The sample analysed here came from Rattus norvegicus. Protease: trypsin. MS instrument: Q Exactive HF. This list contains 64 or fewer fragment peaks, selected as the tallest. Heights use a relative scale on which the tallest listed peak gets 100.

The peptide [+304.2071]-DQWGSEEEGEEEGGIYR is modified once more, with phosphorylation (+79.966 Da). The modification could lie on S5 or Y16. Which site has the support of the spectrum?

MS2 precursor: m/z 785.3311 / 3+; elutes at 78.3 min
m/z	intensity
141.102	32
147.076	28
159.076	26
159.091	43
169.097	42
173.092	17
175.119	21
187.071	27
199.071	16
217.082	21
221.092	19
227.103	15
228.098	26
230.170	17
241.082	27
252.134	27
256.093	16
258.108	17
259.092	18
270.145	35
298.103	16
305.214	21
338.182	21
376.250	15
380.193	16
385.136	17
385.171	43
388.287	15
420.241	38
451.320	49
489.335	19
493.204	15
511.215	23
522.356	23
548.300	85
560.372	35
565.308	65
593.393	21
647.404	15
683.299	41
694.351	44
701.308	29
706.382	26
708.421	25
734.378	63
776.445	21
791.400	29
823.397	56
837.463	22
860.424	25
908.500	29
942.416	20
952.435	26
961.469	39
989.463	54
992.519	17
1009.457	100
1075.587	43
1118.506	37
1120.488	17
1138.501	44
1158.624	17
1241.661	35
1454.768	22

Fits S5, not Y16: y5 at 565.308, y7 at 823.397 and y9 at 1009.457. The modification is assigned to S5: [+304.2071]-DQWGS[+79.9663]EEEGEEEGGIYR.

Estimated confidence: firm
Matched peaks:
* 175.119 = y1
* 338.182 = y2
* 565.308 = y5
* 694.351 = y6
* 823.397 = y7
* 952.435 = y8
* 1009.457 = y9
* 1138.501 = y10
* 420.241 = b1
* 548.300 = b2
* 734.378 = b3
* 791.400 = b4
* 1120.488 = y10-H2O
* 860.424 = b5-H3PO4
* 989.463 = b6-H3PO4
* 1118.506 = b7-H3PO4
* 706.382 = a3
* 159.076 = EG-CO internal
* 187.071 = EG internal
* 241.082 = EE-H2O internal
* 259.092 = EE internal
* 159.091 = W immonium
* 305.214 = intact tag